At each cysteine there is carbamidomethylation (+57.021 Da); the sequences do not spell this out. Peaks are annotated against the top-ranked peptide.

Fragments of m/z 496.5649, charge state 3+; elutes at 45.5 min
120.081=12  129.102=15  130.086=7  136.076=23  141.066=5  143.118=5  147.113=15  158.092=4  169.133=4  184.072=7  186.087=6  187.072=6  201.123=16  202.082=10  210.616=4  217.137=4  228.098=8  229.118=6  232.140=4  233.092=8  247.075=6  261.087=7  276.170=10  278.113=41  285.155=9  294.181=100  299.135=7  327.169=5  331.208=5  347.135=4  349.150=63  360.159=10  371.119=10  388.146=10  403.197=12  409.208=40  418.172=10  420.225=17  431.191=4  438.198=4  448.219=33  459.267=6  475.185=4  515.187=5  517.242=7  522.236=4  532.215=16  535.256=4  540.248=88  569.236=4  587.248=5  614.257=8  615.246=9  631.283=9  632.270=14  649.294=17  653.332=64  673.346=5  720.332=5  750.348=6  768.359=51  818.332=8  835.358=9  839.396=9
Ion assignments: 294.181 y(2), 540.248 y(4), 653.332 y(5), 349.150 b(3), 768.359 y(6), 278.113 b(2), 409.208 y(3), 448.219 b(4), 136.076 imm Y, 420.225 a(4), 649.294 b(6), 201.123 int. DL-CO, 129.102 y(1)-H2O, 147.113 y(1), 632.270 b(6)-NH3, 120.081 imm F, 276.170 y(2)-H2O, 202.082 int. SN, 388.146 int. SNAD, 360.159 int. DLM, 631.283 b(6)-H2O, 835.358 b(8), 285.155 int. NAV, 839.396 y(7), 818.332 b(8)-NH3, 261.087 b(2)-NH3, 130.086 y(1)-NH3, 517.242 b(5)-H2O, 184.072 int. SN-H2O, 186.087 int. NA, 187.072 int. AD, 247.075 int. MD, 750.348 y(6)-H2O, 229.118 int. DL, 327.169 y(5)^2+, 720.332 b(7), 535.256 b(5), 431.191 b(4)-NH3, 158.092 int. NA-CO, 522.236 y(4)-H2O, 475.185 int. DLMD
Assignment: YNAVSNADLMDFK - high, 99%
Calculated monoisotopic mass: 1486.6762 Da | Precursor mass error: -2.3 ppm | Intensity explained: 84% | Cleavages seen: 11 of 12 | Species: Homo sapiens | Measured neutral mass: 1486.673 Da

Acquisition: The sample was obtained from Homo sapiens. Acquired with HCD fragmentation.